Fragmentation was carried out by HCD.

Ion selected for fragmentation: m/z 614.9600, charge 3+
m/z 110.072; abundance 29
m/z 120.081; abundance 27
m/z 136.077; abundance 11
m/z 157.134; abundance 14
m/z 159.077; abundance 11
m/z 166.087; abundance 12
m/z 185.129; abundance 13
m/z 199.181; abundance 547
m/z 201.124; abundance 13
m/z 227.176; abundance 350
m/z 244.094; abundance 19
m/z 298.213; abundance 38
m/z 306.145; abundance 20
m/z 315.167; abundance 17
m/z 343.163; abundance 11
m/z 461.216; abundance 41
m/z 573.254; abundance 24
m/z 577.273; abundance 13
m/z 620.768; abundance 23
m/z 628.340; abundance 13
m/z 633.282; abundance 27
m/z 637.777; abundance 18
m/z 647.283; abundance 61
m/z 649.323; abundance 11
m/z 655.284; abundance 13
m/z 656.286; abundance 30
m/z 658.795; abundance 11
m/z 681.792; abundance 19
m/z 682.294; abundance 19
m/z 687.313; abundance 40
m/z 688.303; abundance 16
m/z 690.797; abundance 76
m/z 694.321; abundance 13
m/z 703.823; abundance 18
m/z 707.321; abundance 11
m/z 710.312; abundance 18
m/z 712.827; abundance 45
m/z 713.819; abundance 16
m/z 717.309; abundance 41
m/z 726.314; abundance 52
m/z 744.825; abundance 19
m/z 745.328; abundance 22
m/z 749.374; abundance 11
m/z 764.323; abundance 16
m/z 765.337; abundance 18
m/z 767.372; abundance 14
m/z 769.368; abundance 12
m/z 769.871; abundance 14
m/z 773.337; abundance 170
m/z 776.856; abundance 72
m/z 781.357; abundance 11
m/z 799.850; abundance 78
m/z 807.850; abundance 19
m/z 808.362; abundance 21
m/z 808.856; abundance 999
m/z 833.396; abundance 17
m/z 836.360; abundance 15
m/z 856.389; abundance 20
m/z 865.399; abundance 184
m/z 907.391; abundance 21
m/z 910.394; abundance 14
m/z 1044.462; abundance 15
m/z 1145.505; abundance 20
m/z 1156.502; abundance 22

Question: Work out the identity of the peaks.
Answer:
808.856	y(15)++
199.181	a(2)
227.176	b(2)
865.399	y(16)++
773.337	y(14)++
799.850	y(15)-H2O++
776.856	y(15)-CH4SO++
712.827	y(13)-CH4SO++
461.216	y(4)
687.313	y(12)++
298.213	b(3)
110.072	imm H
120.081	imm F
573.254	y(10)++
745.328	y(13)++ isotope
907.391	y(8)
1145.505	y(10)
856.389	y(16)-H2O++
306.145	y(3)-H2O
744.825	y(13)++
244.094	int(AGD)
637.777	y(11)++
833.396	y(16)-CH4SO++
764.323	y(14)-H2O++
836.360	y(7)
1044.462	y(9)
157.134	int(LA-CO)
185.129	int(LA)
166.087	y(1)
159.077	int(SA)
707.321	y(6)
343.163	int(AGDV)

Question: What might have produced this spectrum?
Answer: ILAGDVETHAEM[Oxidation]VHSAF
ID confidence: 90%

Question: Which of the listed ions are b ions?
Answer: b2 and b3.

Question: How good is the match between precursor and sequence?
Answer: The m/z should be 614.9612 in theory, so the error is -2.0 ppm.

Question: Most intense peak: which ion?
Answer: m/z 808.856 is labelled y(15)++, which refers to the last 15 residues (AGDVETHAEMVHSAF), charge 2+.